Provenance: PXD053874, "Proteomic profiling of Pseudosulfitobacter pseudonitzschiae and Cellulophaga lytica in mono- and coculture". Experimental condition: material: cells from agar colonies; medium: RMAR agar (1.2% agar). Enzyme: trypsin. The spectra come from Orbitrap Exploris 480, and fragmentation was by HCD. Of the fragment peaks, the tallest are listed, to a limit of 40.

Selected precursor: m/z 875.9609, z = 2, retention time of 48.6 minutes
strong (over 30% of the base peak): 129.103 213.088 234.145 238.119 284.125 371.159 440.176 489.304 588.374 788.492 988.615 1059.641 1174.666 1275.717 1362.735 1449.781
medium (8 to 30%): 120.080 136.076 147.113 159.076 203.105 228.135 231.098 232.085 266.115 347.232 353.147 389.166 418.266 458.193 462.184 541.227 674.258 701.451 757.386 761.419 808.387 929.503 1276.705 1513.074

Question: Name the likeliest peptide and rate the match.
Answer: ETASSTDALSSLVAALSK
P(correct): 0.99
Competing matches: none found

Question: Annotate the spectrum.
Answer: y1-H2O = 129.103 | y1 = 147.113 | int(AS) = 159.076 | a2 = 203.105 | b2-H2O = 213.088 | b2 = 231.098 | y2 = 234.145 | b3-H2O = 284.125 | y3 = 347.232 | b4-H2O = 371.159 | b4 = 389.166 | y4 = 418.266 | b5-H2O = 458.193 | y5 = 489.304 | y6 = 588.374 | b7-H2O = 674.258 | y7 = 701.451 | y8 = 788.492 | y10 = 988.615 | y11 = 1059.641 | y12 = 1174.666 | y13 = 1275.717 | y14 = 1362.735 | y15 = 1449.781